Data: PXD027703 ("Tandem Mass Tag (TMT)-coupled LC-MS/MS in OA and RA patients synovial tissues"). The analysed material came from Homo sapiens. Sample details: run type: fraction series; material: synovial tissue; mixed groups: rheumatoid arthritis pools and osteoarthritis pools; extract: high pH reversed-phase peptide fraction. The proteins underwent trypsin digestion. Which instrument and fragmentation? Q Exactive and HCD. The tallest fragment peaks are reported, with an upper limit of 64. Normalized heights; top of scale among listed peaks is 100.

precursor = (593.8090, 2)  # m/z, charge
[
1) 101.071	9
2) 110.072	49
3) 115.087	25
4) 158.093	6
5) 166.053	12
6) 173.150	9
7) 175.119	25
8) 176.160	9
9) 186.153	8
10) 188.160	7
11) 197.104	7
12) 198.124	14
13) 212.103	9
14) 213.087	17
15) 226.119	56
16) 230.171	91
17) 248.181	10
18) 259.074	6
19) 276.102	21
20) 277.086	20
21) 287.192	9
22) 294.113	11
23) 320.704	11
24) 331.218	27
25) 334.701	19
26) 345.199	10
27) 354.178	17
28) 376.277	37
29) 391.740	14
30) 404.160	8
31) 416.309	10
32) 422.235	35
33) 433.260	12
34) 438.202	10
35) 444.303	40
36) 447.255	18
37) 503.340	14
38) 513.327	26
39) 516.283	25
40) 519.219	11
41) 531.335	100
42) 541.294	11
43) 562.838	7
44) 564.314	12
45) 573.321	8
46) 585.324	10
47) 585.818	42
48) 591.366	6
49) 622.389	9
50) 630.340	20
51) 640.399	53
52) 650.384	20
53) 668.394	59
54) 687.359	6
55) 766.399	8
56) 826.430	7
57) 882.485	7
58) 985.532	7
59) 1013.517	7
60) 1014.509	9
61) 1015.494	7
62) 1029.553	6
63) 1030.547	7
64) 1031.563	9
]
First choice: [TMT6plex]-TLSHPQQM[Oxidation] (confidence 0.99)
Modified residues: a TMT 6/10/11-plex tag on the N-terminus and oxidation on M8
Chemical formula: C47[13C]4H84N13[15N]O16S
Error: +1.6 ppm
Protein: Talin-1 (TLN1, Q9Y490)
Residues: 1752-1759
Measured neutral mass: 1185.603 Da
Specificity: one end was not made by the enzyme
Residues whose order the peaks leave open: P5-Q6
Assigned peaks:
[
1) 101.071	9 immonium Q
2) 110.072	49 immonium H
3) 115.087	25 none
4) 158.093	6 none
5) 166.053	12 y1
6) 173.150	9 none
7) 175.119	25 none
8) 176.160	9 none
9) 186.153	8 none
10) 188.160	7 none
11) 197.104	7 none
12) 198.124	14 none
13) 212.103	9 none
14) 213.087	17 none
15) 226.119	56 none
16) 230.171	91 cleaved tag
17) 248.181	10 none
18) 259.074	6 none
19) 276.102	21 y2-18
20) 277.086	20 y2-17
21) 287.192	9 none
22) 294.113	11 y2
23) 320.704	11 none
24) 331.218	27 b1
25) 334.701	19 b4(2+)
26) 345.199	10 none
27) 354.178	17 int(PQQ)
28) 376.277	37 none
29) 391.740	14 none
30) 404.160	8 y3-18
31) 416.309	10 a2
32) 422.235	35 none
33) 433.260	12 none
34) 438.202	10 none
35) 444.303	40 b2
36) 447.255	18 b6(2+)
37) 503.340	14 a3
38) 513.327	26 b3-18
39) 516.283	25 none
40) 519.219	11 y4
41) 531.335	100 b3
42) 541.294	11 none
43) 562.838	7 none
44) 564.314	12 none
45) 573.321	8 none
46) 585.324	10 none
47) 585.818	42 none
48) 591.366	6 none
49) 622.389	9 none
50) 630.340	20 none
51) 640.399	53 a4
52) 650.384	20 b4-18
53) 668.394	59 b4
54) 687.359	6 none
55) 766.399	8 none
56) 826.430	7 none
57) 882.485	7 none
58) 985.532	7 none
59) 1013.517	7 none
60) 1014.509	9 none
61) 1015.494	7 none
62) 1029.553	6 none
63) 1030.547	7 none
64) 1031.563	9 none
]